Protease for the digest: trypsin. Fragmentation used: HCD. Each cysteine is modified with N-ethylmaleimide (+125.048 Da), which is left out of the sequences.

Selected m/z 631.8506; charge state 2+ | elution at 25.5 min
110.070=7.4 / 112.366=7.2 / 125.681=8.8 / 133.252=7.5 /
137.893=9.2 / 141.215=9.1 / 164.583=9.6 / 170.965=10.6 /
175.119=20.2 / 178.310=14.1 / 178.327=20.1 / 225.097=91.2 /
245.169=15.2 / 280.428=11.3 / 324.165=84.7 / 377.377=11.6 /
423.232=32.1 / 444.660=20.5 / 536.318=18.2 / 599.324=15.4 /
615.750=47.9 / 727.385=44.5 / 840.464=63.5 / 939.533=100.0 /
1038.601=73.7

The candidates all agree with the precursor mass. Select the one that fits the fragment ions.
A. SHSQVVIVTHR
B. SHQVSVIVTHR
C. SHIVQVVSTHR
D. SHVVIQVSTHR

SHVVIQVSTHR, choice D.

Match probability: 99%
Identified fragments:
110.070 Imm-H
175.119 y(1)+
225.097 b(2)+
324.165 b(3)+
423.232 b(4)+
536.318 b(5)+
599.324 y(5)+
727.385 y(6)+
840.464 y(7)+
939.533 y(8)+
1038.601 y(9)+